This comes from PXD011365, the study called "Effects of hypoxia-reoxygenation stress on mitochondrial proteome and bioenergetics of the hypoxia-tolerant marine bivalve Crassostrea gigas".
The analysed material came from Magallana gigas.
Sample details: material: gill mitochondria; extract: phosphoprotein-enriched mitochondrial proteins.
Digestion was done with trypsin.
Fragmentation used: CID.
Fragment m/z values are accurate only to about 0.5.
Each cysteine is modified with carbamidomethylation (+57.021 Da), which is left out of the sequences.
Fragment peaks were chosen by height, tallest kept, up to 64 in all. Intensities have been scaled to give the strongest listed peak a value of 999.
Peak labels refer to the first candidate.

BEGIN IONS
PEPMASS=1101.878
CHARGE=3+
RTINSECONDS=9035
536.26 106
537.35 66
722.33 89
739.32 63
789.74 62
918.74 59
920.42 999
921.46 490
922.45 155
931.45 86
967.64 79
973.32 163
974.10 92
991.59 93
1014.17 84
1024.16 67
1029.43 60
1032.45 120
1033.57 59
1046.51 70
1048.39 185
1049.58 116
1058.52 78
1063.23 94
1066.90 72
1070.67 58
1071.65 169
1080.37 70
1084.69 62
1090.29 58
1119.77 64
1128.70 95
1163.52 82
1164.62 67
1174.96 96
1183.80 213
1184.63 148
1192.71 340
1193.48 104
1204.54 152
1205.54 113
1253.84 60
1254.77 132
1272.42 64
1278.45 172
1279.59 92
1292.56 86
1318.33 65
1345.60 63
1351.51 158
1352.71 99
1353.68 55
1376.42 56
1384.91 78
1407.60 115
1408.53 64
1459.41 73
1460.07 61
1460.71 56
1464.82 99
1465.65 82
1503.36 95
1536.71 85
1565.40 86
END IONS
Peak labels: y4 536.26 | y6 +SV 722.33 | y8 +PT 920.42 | y10 +GA 1048.39 | y11 +D 1163.52 | y12 +D 1278.45 | y13 +E 1407.60 | y14 +E 1536.71 | y24²⁺ 1318.33 | y27²⁺ +PGQ 1459.41 | b12 1345.60 | b20²⁺ 1128.70 | b22²⁺ +GA 1192.71 | b26²⁺ 1384.91 | b29²⁺ +DFV 1565.40 | y9 or b9 991.59 | y8 isotope 921.46 | y10 isotope 1049.58 | y11 isotope 1164.62 | y12 isotope 1279.59 | y13 isotope 1408.53
Assignment: LWSPGQKPPLLQSYTAEEDDGAPTSVDFVR
Assignment confidence: 0.99
Elemental formula: C148H223N37O49
Share of listed intensity explained: 47%
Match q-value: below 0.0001
Order taken from the database: L1-S3, P4-Q6, K7-Q12, S13-A16, G21-A22, P23-T24, S25-V26, D27-V29